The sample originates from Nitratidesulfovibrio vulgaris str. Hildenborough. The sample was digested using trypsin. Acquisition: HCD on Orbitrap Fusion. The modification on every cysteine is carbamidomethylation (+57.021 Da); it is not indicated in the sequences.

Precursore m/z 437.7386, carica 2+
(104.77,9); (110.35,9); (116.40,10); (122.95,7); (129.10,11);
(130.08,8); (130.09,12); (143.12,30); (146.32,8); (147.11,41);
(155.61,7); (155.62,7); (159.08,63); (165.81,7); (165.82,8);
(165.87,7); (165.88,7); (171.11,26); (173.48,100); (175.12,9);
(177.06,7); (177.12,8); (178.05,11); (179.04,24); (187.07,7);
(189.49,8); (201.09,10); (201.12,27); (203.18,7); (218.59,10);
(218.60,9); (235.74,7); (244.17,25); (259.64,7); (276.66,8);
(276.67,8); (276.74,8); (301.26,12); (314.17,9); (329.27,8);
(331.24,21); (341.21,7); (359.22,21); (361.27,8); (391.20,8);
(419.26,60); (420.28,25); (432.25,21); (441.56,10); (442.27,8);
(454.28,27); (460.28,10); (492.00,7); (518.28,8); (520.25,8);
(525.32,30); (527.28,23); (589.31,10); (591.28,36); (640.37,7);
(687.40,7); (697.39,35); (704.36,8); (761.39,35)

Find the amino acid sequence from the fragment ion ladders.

At charge 2+, a precursor m/z of 437.7386 gives a neutral mass of 873.463 Da.

y series, reading in from the C-terminus, initial value water plus a proton (19.018):
y1 147.11: +128.09 = K
y2 244.17: +97.06 = P
y3 391.20: +147.03 = M(+15.99)
y4 520.25: +129.05 = E
y5 591.28: +71.03 = A
y6 704.36: +113.08 = L/I
y7 761.39: +57.03 = G
Subtracting the last y ion from MH+: 113.08 = L/I

The matching peptide is LGLAEM(+15.99)PK; 873.463 Da is its calculated mass. The ladders do not distinguish L from I.

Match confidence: firm
Peak identities:
ion	m/z
y1-H2O	129.10
y1-NH3	130.09
a2	143.12
y1	147.11
b2	171.11
y2	244.17
internal LAE	314.17
y3	391.20
y4	520.25
y5-CH4SO	527.28
y5	591.28
y6-CH4SO	640.37
y7-CH4SO	697.39
y6	704.36
y7	761.39